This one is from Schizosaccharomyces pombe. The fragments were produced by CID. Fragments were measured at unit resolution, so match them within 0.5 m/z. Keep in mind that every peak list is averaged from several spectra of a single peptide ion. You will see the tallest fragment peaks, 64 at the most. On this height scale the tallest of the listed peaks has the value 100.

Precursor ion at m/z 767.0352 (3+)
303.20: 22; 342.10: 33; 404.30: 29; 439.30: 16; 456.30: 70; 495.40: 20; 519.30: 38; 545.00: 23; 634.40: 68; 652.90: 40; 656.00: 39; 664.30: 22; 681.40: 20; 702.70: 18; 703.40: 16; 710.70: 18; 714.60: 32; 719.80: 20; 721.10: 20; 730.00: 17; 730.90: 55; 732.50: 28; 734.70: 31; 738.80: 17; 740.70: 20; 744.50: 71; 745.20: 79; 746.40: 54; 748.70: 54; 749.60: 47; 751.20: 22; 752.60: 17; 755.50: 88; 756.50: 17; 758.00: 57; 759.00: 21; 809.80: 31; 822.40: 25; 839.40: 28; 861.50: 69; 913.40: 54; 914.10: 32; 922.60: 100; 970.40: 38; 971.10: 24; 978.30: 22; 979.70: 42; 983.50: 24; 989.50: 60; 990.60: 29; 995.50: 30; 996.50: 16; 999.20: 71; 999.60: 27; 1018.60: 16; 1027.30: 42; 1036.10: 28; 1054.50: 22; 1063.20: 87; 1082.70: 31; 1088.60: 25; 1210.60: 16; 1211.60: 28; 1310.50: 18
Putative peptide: NNLNPQSAGVSEVQVQDDTGAR, probability 0.99
Mods: none
Elemental formula: C92H151N31O38
Share of listed intensity explained: 55%
Source protein: Uncharacterized protein PYUK71.03c (SPAPYUK71.03c, Q9UT00)
Organism: Schizosaccharomyces pombe
Residues the ladder does not order: P5-Q6, S7-A8, V15-Q16, G20-A21
Identified fragments: y3 at 303.20; b3 at 342.10; y4 at 404.30; b4-NH3 at 439.30; b4 at 456.30; y9 2+ at 495.40; y5 at 519.30; y10 2+ at 545.00; y6 at 634.40; y12 2+ at 652.90; b13 2+ at 656.00; b6-NH3 at 664.30; b6 at 681.40; y13 2+ at 702.70; b14 2+ at 719.80; y14 2+ at 730.90; y16 2+ at 809.80; b8-NH3 at 822.40; b8 at 839.40; y8 at 861.50; y18 2+ at 922.60; y19 2+ at 979.70; y9 at 989.50; y9 iso1 at 990.60; b10 at 995.50; b10 iso1 at 996.50; b19 2+ at 999.20; b20-H2O 2+ at 1018.60; y20 2+ at 1036.10; b21 2+ at 1063.20; b11 at 1082.70; y10 at 1088.60; b12 at 1211.60